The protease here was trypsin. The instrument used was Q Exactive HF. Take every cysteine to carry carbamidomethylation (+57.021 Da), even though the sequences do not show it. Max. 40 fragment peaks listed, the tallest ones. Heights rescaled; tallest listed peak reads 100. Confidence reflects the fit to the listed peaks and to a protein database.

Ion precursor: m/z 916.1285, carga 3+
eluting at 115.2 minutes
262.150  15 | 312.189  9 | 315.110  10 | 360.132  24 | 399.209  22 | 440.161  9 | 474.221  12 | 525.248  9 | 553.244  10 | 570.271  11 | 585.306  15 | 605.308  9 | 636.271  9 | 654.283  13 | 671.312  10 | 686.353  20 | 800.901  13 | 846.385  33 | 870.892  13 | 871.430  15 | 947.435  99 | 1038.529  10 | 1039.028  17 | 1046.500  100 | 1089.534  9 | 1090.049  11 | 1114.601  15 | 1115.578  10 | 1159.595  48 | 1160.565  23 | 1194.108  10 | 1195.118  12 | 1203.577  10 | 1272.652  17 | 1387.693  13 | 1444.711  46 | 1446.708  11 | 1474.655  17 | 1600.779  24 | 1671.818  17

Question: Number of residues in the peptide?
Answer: Number of residues: 27.

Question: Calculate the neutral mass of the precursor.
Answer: Evaluating 3 × (m/z − 1.00728) gives 2745.364 Da.

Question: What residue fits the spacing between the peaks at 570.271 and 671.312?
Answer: The interval measures 101.041 and matches threonine (T), residue mass 101.048.

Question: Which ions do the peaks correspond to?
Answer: {"262.150": "y2", "312.189": "int(PLT)", "360.132": "b4", "399.209": "y3", "440.161": "b5-NH3", "474.221": "y8++", "553.244": "b6-NH3", "570.271": "b6", "585.306": "y5", "654.283": "b7-NH3", "671.312": "b7", "686.353": "y6", "800.901": "y15++", "846.385": "y7", "947.435": "y8", "1038.529": "y20++", "1039.028": "y20++ isotope", "1046.500": "y9", "1159.595": "y10", "1194.108": "y23++", "1203.577": "b13", "1272.652": "y11", "1387.693": "y12", "1444.711": "y13", "1600.779": "y15", "1671.818": "y16"}

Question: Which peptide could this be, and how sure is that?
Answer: MGGNPLTFSGLAGVGDLIVTCTSVHSR
How sure: 99%

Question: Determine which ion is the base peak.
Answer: The identity of the m/z 1046.500 peak is y9: the last 9 residues (VTCTSVHSR), charge 1+.

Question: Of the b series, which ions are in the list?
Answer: b4, b6, b7 and b13.